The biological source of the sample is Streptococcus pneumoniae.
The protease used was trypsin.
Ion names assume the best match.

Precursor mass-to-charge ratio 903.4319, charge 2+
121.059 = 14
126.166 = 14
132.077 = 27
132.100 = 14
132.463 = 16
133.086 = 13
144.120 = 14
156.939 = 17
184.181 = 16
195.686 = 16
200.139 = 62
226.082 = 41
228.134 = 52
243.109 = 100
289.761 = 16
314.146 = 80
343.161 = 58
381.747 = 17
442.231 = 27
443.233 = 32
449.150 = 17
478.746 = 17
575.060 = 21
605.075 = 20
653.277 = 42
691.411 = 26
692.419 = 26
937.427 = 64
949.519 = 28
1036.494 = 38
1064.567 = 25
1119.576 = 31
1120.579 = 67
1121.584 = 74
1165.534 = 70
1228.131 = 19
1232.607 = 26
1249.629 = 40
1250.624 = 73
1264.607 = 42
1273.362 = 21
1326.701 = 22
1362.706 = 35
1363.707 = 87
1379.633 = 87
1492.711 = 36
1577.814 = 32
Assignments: y5 at 653.277, y8 at 937.427, y9 at 1036.494, y10 at 1165.534, y11 at 1264.607, y12 at 1379.633, y13 at 1492.711, b2 at 243.109, b3 at 314.146, b2-NH3 at 226.082
Candidate: NQAIDVEVGNIFDEDK, probability 0.99
Mods: none; Calculated mass: 1804.8479 Da; Precursor error: +0.7 ppm; Share of listed intensity explained: 35%; Neutral mass: 1804.849 Da; Order not shown by the fragments: N1-Q2, G9-I11, F12-K16